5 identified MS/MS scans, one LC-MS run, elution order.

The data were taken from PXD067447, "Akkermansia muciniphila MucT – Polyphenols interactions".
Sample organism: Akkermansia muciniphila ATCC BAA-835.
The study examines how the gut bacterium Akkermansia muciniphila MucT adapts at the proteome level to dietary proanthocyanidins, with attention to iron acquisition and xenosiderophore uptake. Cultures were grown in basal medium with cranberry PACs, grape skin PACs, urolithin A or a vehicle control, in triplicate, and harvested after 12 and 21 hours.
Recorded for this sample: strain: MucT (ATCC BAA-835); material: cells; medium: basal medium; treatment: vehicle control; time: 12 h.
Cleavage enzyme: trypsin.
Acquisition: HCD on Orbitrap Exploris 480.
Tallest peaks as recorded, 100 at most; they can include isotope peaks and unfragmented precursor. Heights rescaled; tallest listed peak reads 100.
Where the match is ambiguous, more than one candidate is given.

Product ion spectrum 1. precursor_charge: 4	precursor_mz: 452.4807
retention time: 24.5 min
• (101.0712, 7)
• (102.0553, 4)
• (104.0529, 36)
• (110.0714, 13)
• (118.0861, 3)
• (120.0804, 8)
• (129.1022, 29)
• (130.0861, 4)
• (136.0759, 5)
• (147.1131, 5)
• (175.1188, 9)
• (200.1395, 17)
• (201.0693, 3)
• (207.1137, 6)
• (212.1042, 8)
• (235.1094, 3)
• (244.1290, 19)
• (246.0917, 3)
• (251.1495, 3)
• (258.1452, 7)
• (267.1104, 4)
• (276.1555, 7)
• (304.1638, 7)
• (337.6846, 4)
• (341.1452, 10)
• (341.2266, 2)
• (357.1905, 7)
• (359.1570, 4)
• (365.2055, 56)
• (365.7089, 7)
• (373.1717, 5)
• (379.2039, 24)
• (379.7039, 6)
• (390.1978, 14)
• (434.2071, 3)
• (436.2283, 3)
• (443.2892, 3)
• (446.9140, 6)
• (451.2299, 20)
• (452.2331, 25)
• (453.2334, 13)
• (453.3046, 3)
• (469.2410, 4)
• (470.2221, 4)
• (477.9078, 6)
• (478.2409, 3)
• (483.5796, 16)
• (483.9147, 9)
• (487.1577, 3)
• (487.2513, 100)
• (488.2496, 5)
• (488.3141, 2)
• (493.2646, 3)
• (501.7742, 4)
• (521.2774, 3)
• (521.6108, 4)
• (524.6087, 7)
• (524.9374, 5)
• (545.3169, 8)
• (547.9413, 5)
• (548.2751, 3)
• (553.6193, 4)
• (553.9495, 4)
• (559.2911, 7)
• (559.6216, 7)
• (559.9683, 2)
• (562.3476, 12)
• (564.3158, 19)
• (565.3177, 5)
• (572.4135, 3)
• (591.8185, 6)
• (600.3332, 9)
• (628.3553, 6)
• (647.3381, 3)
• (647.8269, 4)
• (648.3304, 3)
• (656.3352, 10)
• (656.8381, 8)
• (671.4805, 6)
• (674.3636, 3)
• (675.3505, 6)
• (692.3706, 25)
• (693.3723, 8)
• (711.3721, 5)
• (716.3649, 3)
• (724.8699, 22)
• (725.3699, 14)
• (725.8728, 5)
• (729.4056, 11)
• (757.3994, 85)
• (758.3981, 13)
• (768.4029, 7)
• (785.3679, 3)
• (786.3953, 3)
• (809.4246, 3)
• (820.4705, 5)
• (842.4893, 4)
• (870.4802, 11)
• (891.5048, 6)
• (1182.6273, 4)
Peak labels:
175.1188: y1 +R
304.1638: y2 +E
564.3158: y4 +LF
692.3706: y5 +Q
820.4705: y6 +K
891.5048: y7 +A
1182.6273: y9 +YQ
591.8185: y9 2+
656.3352: y10 2+ +E
724.8699: y11 2+ +H
483.5796: y11 3+
521.2774: y12 3+ +I
559.2911: y13 3+ +N
246.0917: b2 +MN
434.2071: y3-NH3
674.3636: y5-H2O
675.3505: y5-NH3
337.6846: y5-H2O 2+
501.7742: y8-NH3 2+
647.3381: y10-H2O 2+
647.8269: y10-NH3 2+
716.3649: y11-NH3 2+
101.0712: immonium Q
102.0553: immonium E
104.0529: immonium M
110.0714: immonium H
120.0804: immonium F
136.0759: immonium Y
483.9147: y11 3+ iso1
521.6108: y12 3+ iso1
559.6216: y13 3+ iso1
565.3177: y4 iso1
648.3304: y10-NH3 2+ iso1
656.8381: y10 2+ iso1
693.3723: y5 iso1
725.3699: y11 2+ iso1
725.8728: y11 2+ iso2
Match: MNIHEYQAKQLFER [very high, 99%]

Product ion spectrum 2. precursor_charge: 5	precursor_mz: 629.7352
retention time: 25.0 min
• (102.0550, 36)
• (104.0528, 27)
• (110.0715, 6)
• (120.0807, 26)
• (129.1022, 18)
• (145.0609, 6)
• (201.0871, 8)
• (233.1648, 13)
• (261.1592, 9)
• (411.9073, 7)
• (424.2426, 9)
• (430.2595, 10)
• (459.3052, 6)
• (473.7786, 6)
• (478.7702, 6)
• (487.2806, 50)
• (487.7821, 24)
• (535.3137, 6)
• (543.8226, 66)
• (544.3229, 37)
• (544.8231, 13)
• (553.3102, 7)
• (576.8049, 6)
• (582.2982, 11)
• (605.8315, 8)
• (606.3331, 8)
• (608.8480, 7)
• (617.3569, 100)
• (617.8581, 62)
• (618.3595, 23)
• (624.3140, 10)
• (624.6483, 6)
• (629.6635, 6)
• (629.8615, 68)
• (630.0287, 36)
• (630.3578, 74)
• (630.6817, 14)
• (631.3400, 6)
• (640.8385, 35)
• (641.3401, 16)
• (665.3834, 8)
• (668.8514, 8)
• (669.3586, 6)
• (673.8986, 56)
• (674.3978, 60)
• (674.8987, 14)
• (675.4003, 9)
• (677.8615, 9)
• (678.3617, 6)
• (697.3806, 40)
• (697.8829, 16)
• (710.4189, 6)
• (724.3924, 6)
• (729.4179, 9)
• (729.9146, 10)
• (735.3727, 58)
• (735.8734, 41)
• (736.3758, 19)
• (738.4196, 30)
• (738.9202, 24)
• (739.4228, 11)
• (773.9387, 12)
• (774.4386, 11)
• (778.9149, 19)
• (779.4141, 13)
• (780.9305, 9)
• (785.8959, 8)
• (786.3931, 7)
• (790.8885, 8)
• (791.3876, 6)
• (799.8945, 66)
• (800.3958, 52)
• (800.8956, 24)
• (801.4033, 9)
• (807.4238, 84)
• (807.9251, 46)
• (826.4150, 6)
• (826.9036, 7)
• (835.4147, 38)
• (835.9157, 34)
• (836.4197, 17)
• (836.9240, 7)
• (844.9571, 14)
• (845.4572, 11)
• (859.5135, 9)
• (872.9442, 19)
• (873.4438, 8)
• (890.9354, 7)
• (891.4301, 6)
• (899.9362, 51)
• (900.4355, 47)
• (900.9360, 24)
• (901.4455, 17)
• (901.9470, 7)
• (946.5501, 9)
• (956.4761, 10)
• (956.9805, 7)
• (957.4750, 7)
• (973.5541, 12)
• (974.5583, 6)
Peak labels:
459.3052: y4
674.3978: y6 +SQ
859.5135: y8 +GK
430.2595: y8 2+
973.5541: y9 +N
487.2806: y9 2+
543.8226: y10 2+ +L
617.3569: y11 2+ +F
411.9073: y11 3+
673.8986: y12 2+ +L
738.4196: y13 2+ +E
773.9387: y14 2+ +A
710.4189: b7
424.2426: b8 2+ +H
946.5501: b9 +V
473.7786: b9 2+
605.8315: b11 2+ +YT
677.8615: b13 2+ +SG
735.3727: b14 2+ +D
799.8945: b15 2+ +E
835.4147: b16 2+ +A
899.9362: b17 2+ +E
956.4761: b18 2+ +L
129.1022: y1-H2O
478.7702: y9-NH3 2+
535.3137: y10-NH3 2+
608.8480: y11-NH3 2+
665.3834: y12-NH3 2+
729.4179: y13-H2O 2+
729.9146: y13-NH3 2+
640.8385: b12-NH3 2+
668.8514: b13-H2O 2+
790.8885: b15-H2O 2+
826.4150: b16-H2O 2+
826.9036: b16-NH3 2+
890.9354: b17-H2O 2+
145.0609: SG internal
201.0871: EA internal
233.1648: LF-CO internal
261.1592: LF internal
102.0550: immonium E
110.0715: immonium H
120.0807: immonium F
487.7821: y9 2+ iso1
544.3229: y10 2+ iso1
544.8231: y10 2+ iso2
606.3331: b11 2+ iso1
617.8581: y11 2+ iso1
618.3595: y11 2+ iso2
641.3401: b12-NH3 2+ iso1
669.3586: b13-H2O 2+ iso1
675.4003: y6 iso1
678.3617: b13 2+ iso1
735.8734: b14 2+ iso1
736.3758: b14 2+ iso2
738.9202: y13 2+ iso1
739.4228: y13 2+ iso2
774.4386: y14 2+ iso1
791.3876: b15-H2O 2+ iso1
800.3958: b15 2+ iso1
800.8956: b15 2+ iso2
801.4033: b15 2+ iso3
835.9157: b16 2+ iso1
836.4197: b16 2+ iso2
836.9240: b16 2+ iso3
891.4301: b17-H2O 2+ iso1
900.4355: b17 2+ iso1
900.9360: b17 2+ iso2
901.4455: b17 2+ iso3
956.9805: b18 2+ iso1
957.4750: b18 2+ iso2
974.5583: y9 iso1
Match: KGQVTPVHVYTSGDEAELFLNGKSQGVRK [very high, 99%]

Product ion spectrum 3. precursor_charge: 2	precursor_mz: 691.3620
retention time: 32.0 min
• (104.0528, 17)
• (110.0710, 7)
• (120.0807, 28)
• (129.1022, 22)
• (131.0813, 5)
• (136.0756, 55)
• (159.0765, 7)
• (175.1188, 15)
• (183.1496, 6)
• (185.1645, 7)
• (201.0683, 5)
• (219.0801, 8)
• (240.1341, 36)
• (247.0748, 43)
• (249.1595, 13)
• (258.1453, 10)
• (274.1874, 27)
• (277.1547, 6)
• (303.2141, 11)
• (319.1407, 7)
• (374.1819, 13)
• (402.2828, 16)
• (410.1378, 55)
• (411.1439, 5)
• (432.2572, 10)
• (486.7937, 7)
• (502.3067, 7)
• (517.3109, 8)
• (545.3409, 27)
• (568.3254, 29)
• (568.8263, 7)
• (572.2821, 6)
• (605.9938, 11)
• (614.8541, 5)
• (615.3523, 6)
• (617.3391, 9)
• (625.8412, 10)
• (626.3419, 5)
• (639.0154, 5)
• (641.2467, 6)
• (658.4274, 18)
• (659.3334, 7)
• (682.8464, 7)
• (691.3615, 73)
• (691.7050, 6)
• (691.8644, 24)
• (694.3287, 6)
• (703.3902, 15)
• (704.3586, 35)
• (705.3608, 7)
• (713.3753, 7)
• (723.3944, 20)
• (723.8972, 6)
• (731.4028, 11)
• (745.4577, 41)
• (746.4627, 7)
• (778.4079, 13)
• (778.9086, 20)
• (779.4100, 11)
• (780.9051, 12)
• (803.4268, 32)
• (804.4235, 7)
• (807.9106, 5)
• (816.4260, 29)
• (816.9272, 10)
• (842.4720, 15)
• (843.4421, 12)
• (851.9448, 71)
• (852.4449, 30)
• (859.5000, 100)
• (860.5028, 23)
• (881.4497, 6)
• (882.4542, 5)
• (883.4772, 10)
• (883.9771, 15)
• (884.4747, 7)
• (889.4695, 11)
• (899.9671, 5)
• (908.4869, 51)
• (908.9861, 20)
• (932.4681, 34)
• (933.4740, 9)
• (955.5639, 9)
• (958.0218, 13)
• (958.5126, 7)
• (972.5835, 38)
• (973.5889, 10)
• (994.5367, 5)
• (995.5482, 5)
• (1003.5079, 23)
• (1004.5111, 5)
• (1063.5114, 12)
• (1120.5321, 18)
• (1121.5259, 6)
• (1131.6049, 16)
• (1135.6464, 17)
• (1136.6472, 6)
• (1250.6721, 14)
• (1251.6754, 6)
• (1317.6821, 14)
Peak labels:
303.2141: y2 +RK
432.2572: y3 +E
545.3409: y4 +L
658.4274: y5 +I
745.4577: y6 +S
859.5000: y7 +N
972.5835: y8 +L
486.7937: y8 2+
1135.6464: y9 +Y
568.3254: y9 2+
1250.6721: y10 +D
625.8412: y10 2+
247.0748: b2 +MD
410.1378: b3 +Y
129.1022: y1-H2O
842.4720: y7-NH3
955.5639: y8-NH3
219.0801: a2
682.8464: parent-NH3 2+
691.3615: parent 2+
249.1595: YL-CO internal
277.1547: YL internal
104.0528: immonium M
136.0756: immonium Y
411.1439: b3 iso1
568.8263: y9 2+ iso1
626.3419: y10 2+ iso1
691.8644: parent 2+ iso1
746.4627: y6 iso1
860.5028: y7 iso1
973.5889: y8 iso1
1136.6472: y9 iso1
1251.6754: y10 iso1
Match: MDYLNSILERK [very high, 99%]
Likely co-fragmented peptide: GTVIAADKWKNWWDKVR [z=3] - b2 159.0765, y1 175.1188, b3 258.1453, y2 274.1874, y3 402.2828, y4 517.3109, y5 703.3902, y6 889.4695, y7 1003.5079, y8 1131.6049, y9 1317.6821

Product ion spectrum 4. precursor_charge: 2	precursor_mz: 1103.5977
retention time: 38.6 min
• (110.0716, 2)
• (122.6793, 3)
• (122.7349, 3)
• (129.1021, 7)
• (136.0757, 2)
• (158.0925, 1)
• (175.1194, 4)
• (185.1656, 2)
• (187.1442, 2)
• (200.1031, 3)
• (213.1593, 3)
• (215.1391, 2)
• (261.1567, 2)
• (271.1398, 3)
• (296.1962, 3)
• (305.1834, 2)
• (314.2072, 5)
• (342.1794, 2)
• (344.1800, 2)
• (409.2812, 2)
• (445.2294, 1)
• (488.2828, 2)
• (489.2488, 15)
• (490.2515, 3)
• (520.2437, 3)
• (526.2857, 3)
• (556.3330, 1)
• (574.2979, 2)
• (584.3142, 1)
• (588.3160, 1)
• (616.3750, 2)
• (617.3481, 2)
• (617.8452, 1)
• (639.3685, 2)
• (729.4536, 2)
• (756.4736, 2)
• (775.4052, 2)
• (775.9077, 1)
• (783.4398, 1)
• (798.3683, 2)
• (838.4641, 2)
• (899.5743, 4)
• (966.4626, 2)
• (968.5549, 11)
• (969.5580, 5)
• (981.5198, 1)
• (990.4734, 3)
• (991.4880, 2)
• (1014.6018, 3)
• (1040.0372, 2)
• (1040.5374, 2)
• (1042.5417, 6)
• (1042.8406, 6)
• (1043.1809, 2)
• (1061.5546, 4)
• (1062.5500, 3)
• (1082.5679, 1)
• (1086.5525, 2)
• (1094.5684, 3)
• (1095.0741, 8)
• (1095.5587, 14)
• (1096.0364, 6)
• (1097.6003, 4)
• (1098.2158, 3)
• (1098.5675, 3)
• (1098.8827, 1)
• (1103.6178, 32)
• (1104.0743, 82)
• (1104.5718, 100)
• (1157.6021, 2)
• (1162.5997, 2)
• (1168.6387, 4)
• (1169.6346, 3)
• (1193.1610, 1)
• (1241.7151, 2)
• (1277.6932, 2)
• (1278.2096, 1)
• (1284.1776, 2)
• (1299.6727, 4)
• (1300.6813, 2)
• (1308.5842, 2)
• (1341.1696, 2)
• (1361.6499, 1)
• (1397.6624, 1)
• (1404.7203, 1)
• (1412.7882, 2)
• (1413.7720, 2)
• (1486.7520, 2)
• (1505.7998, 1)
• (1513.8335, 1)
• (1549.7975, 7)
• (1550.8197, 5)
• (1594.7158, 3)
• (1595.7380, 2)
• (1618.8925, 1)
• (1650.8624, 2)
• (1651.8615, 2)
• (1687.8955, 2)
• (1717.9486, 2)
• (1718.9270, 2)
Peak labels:
261.1567: y2 +NK
489.2488: y4 +PM
588.3160: y5 +V
838.4641: y7 +HL
1549.7975: y14
775.4052: y14 2+
1650.8624: y15 +T
213.1593: b2 +VI
314.2072: b3 +T
556.3330: b5 +IE
1505.7998: b14
1618.8925: b15 +L
1717.9486: b16 +V
129.1021: y1-H2O
296.1962: b3-H2O
409.2812: b4-H2O
639.3685: b6-H2O
185.1656: a2
1094.5684: parent-H2O 2+
1095.0741: parent-NH3 2+
344.1800: TIE internal
445.2294: TIET internal
110.0716: immonium H
490.2515: y4 iso1
775.9077: y14 2+ iso1
1651.8615: y15 iso1
Match: VITIETPTGELVDHLVPMNK [high, 90%]
Likely co-fragmented peptide: KFEDSSTGNGAVDAVIKAIER [z=2] - y1 175.1194, y4 488.2828, b4 520.2437, y5 616.3750, y12 1241.7151, y14 1412.7882, y15 1513.8335, y17 1687.8955

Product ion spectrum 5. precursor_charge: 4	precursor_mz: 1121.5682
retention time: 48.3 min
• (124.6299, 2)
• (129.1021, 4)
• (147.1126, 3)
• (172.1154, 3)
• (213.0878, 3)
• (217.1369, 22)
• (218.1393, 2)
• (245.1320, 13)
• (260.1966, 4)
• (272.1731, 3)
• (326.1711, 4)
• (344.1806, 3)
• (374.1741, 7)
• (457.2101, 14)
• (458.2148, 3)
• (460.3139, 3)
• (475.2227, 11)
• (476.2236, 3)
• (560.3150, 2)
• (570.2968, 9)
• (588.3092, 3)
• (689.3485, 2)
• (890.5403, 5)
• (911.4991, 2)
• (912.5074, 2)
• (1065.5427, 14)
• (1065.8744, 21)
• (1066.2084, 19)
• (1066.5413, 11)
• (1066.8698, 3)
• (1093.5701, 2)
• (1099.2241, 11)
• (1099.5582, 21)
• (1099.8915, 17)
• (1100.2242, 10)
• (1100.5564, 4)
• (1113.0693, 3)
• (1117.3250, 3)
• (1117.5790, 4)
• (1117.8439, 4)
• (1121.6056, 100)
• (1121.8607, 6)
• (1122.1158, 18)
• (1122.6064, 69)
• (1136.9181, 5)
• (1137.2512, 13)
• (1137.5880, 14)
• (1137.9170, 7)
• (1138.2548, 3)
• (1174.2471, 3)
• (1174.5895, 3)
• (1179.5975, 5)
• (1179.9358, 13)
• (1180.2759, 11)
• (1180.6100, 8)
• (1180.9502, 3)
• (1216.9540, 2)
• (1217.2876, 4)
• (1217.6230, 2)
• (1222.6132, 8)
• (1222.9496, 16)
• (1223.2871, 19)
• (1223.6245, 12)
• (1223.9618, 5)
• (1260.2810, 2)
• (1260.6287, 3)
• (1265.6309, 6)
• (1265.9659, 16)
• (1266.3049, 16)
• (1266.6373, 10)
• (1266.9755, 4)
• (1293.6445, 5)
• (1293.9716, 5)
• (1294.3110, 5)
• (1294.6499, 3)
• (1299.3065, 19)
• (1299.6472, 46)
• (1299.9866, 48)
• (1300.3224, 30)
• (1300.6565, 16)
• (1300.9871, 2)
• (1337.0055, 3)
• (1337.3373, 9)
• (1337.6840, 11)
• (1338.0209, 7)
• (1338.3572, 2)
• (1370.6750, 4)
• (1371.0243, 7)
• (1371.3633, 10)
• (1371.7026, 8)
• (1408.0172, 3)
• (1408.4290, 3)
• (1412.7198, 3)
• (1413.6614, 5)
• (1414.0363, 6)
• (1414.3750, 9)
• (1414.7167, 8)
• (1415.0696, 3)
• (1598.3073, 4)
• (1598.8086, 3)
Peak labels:
147.1126: y1 +K
260.1966: y2 +L
460.3139: y4 +SL
890.5403: y8
1412.7198: y12
1065.5427: y27 3+
1099.2241: y28 3+ +T
1136.9181: y29 3+ +L
1179.5975: y30 3+ +Q
1222.6132: y31 3+ +E
1265.6309: y32 3+ +E
1299.3065: y33 3+ +T
1337.0055: y34 3+ +I
1370.6750: y35 3+ +T
245.1320: b2 +MI
374.1741: b3 +E
475.2227: b4 +T
588.3092: b5 +I
689.3485: b6 +T
129.1021: y1-H2O
457.2101: b4-H2O
570.2968: b5-H2O
217.1369: a2
1117.3250: parent-NH3 4+
326.1711: IET-H2O internal
344.1806: IET internal
218.1393: a2 iso1
458.2148: b4-H2O iso1
476.2236: b4 iso1
1065.8744: y27 3+ iso1
1066.2084: y27 3+ iso2
1066.5413: y27 3+ iso3
1099.5582: y28 3+ iso1
1099.8915: y28 3+ iso2
1100.2242: y28 3+ iso3
1117.5790: parent-NH3 4+ iso1
1137.2512: y29 3+ iso1
1137.5880: y29 3+ iso2
1137.9170: y29 3+ iso3
1179.9358: y30 3+ iso1
1180.2759: y30 3+ iso2
1180.6100: y30 3+ iso3
1222.9496: y31 3+ iso1
1223.2871: y31 3+ iso2
1223.6245: y31 3+ iso3
1265.9659: y32 3+ iso1
1266.3049: y32 3+ iso2
1266.6373: y32 3+ iso3
1299.6472: y33 3+ iso1
1299.9866: y33 3+ iso2
1300.3224: y33 3+ iso3
1337.3373: y34 3+ iso1
Match: MIETITEEQLTPQQAEFWVRARQAVDMNNYPYAVSLLK [high, 90%]